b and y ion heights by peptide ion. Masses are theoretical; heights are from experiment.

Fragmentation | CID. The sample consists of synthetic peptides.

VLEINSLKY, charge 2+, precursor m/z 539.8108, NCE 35
[
866.462;1.00 [y7]
897.540;0.32 [b8]
213.160;0.31 [b2]
769.445;0.31 [b7]
737.419;0.29 [y6]
624.335;0.23 [y5]
182.081;0.17 [y1]
342.202;0.15 [b3]
310.176;0.14 [y2]
449.274;0.09 [b8^2+]
510.292;0.07 [y4]
455.286;0.07 [b4]
979.546;0.07 [y8]
656.361;0.05 [b6]
569.329;0.04 [b5]
490.277;0.04 [y8^2+]
423.260;0.03 [y3]
433.735;0.02 [y7^2+]
369.213;0.01 [y6^2+]
255.650;0.01 [y4^2+]
]

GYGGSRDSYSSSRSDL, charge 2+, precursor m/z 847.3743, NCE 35
[
781.827;1.00 [b15^2+]
693.295;0.36 [b7]
1001.453;0.32 [y9]
680.310;0.11 [y12^2+]
680.797;0.11 [b13^2+]
751.358;0.09 [y7]
1117.454;0.08 [b11]
664.326;0.08 [y6]
1116.480;0.07 [y10]
737.332;0.07 [y14^2+]
943.390;0.05 [b9]
724.313;0.05 [b14^2+]
578.268;0.04 [b6]
1030.422;0.04 [b10]
914.421;0.04 [y8]
577.294;0.03 [y5]
501.230;0.03 [y9^2+]
708.821;0.03 [y13^2+]
1204.487;0.02 [b12]
780.327;0.02 [b8]
490.262;0.01 [y4]
515.715;0.01 [b10^2+]
335.135;0.01 [b4]
472.199;0.01 [b9^2+]
334.161;0.01 [y3]
422.167;0.01 [b5]
559.231;0.01 [b11^2+]
278.114;0.01 [b3]
]

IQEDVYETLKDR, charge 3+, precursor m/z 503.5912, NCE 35
[
634.312;1.00 [y10^2+]
698.341;0.20 [y11^2+]
569.791;0.09 [y9^2+]
242.150;0.08 [b2]
512.277;0.03 [y8^2+]
486.219;0.02 [b4]
371.193;0.02 [b3]
462.743;0.02 [y7^2+]
316.690;0.01 [y5^2+]
667.827;0.01 [b11^2+]
175.119;0.01 [y1]
418.241;0.01 [y3]
632.373;0.01 [y5]
761.415;0.01 [y6]
585.288;0.01 [b5]
531.325;0.01 [y4]
381.211;0.01 [y6^2+]
290.146;0.01 [y2]
924.479;0.01 [y7]
877.394;0.01 [b7]
748.351;0.01 [b6]
978.441;0.01 [b8]
266.166;0.01 [y4^2+]
1023.547;0.01 [y8]
1091.526;0.01 [b9]
1138.574;0.01 [y9]
]

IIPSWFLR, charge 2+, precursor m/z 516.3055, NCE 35
[
403.221;1.00 [y6^2+]
805.436;0.68 [y6]
227.175;0.19 [b2]
621.351;0.01 [y4]
435.271;0.01 [y3]
857.492;0.01 [b7]
459.763;0.01 [y7^2+]
597.340;0.01 [b5]
708.383;0.01 [y5]
411.260;0.01 [b4]
744.408;0.01 [b6]
175.119;0.01 [y1]
288.203;0.01 [y2]
324.228;0.01 [b3]
918.520;0.01 [y7]
311.179;0.01 [y4^2+]
]

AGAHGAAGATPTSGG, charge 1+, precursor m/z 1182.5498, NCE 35
[
765.364;1.00 [b10]
664.316;0.62 [b9]
536.258;0.38 [b7]
846.395;0.34 [y11]
983.454;0.34 [y12]
1050.496;0.23 [b13]
1107.518;0.21 [b14]
465.220;0.16 [b6]
593.279;0.15 [b8]
718.337;0.13 [y9]
1054.491;0.11 [y13]
418.193;0.08 [y5]
862.417;0.06 [b11]
963.464;0.05 [b12]
789.374;0.05 [y10]
394.183;0.02 [b5]
647.299;0.02 [y8]
]

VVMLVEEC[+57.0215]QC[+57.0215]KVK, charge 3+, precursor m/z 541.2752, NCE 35
[
761.875;1.00 [y12^2+]
646.820;0.92 [y10^2+]
199.144;0.91 [b2]
590.278;0.69 [y9^2+]
330.185;0.19 [b3]
476.223;0.18 [y7^2+]
443.269;0.18 [b4]
411.702;0.06 [y6^2+]
671.380;0.05 [b6]
534.307;0.05 [y4]
822.396;0.04 [y6]
662.365;0.03 [y5]
688.822;0.03 [b11^2+]
374.276;0.03 [y3]
738.356;0.02 [b12^2+]
246.181;0.02 [y2]
800.422;0.01 [b7]
951.439;0.01 [y7]
960.453;0.01 [b8]
1080.481;0.01 [y8]
1179.550;0.01 [y9]
1088.511;0.01 [b9]
]